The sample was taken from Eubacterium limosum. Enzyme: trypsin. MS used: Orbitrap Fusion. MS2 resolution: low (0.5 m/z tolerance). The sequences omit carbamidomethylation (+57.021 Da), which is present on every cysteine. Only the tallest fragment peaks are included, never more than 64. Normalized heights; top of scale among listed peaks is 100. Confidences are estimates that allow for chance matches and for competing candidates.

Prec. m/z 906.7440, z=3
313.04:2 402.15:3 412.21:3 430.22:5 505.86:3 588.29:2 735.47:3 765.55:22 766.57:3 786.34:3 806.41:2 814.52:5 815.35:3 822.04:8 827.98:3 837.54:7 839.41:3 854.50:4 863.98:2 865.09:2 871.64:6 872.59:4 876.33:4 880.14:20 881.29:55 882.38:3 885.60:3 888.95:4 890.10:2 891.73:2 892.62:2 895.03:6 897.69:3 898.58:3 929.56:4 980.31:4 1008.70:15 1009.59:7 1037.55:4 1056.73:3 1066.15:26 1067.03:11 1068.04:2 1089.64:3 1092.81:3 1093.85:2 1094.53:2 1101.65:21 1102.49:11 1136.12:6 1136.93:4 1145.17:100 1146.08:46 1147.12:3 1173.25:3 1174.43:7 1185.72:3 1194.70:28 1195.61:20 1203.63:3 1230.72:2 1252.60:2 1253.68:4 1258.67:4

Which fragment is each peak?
{"y15^2": 880.14, "y16^2": 929.56, "y18^2": 1008.70, "y19^2": 1066.15, "y20^2": 1101.65, "y21^2": 1145.17, "y22^2": 1194.70, "y24^2": 1258.67, "b5": 430.22, "b7": 588.29, "b5-H2O": 412.21}

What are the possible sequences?
- SDGAVSADGTVMGTYLHGVFDNDSFR 99%

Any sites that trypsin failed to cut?
No missed cleavages.